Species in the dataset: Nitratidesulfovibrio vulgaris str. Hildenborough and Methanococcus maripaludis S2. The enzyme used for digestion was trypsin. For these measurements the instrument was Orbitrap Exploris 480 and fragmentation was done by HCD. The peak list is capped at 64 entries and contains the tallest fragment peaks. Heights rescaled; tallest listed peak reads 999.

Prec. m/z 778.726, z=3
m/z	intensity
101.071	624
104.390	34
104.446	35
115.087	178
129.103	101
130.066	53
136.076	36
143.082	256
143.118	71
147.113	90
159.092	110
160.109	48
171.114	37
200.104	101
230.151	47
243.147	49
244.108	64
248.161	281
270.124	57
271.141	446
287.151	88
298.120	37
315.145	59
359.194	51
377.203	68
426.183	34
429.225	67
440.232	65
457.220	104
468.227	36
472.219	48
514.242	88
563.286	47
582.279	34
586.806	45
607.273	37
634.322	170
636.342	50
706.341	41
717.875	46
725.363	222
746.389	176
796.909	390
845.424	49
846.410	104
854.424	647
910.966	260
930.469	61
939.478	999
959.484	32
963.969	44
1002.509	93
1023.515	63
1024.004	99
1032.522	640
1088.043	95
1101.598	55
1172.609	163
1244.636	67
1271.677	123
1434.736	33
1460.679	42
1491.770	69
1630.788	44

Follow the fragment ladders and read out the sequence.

For the precursor at m/z 778.726 in charge state 3+, the neutral mass is 2333.156 Da.

From a start of water plus a proton (19.018), the y ions read from the C-terminal end:
y1 147.113: +128.095 = K
y2 248.161: +101.048 = T
y3 377.203: +129.042 = E
y4 563.286: +186.083 = W
y5 634.322: +71.036 = A
y7 846.410: +212.088 = possibly D + P (order not shown)
y8 1002.509: +156.099 = R
y10 1172.609: +170.100 = possibly A + V, or G + L/I (order not shown)
y11 1271.677: +99.068 = V
y12 1434.736: +163.059 = Y
y13 1491.770: +57.034 = G
How far from the last y ion to MH+? 842.39 = residues left unassigned

The b ions, taken from the N-terminus, build up from a proton (1.007):
b2 143.082: +142.075 = tentatively A + A
b3 271.141: +128.059 = Q
b4 457.220: +186.079 = W
b5 514.242: +57.022 = G

Across the two ladders, b 514.242 to the complement of y 1491.770: 329.16 = residues left unassigned

Putting the steps together: {142.075}QWG{329.16}GYV{170.100}R{212.088}AWETK. This is not a full sequence.

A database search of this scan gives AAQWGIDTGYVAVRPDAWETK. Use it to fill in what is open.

- AA: calculated 142.074, observed 142.075
- IDT: calculated 329.159, observed 329.16
- AV: calculated 170.106, observed 170.100
- PD: calculated 212.080, observed 212.088
The whole peptide comes to 2333.144 Da, against 2333.156 measured.

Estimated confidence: 99%
Identified fragments: y17 2+ 939.48, y15 2+ 854.42, y18 2+ 1032.52, imm Q 101.07, b3 271.14, y14 2+ 796.91, y2 248.16, y16 2+ 910.97, b2 143.08, a2 115.09, y13 2+ 746.39, y5 634.32, y10 1172.61, y11 1271.68, imm W 159.09, b4 457.22, y7 846.41, y1-H2O 129.10, int AQ 200.10, y18-NH3 2+ 1024.00, y19-NH3 2+ 1088.04, y8 1002.51, y1 147.11, b5 514.24, int QW-CO 287.15, int GI-CO 143.12, y13 1491.77, y3 377.20, a4 429.23, int WG 244.11, y18-H2O 2+ 1023.52, y17-H2O 2+ 930.47, int QW 315.15, y3-H2O 359.19, y11 2+ 636.34, y15-H2O 2+ 845.42, a3 243.15, int WGID 472.22, y4 563.29, y2-H2O 230.15, y12 2+ 717.88, y10 2+ 586.81, int GI 171.11, imm Y 136.08, y12 1434.74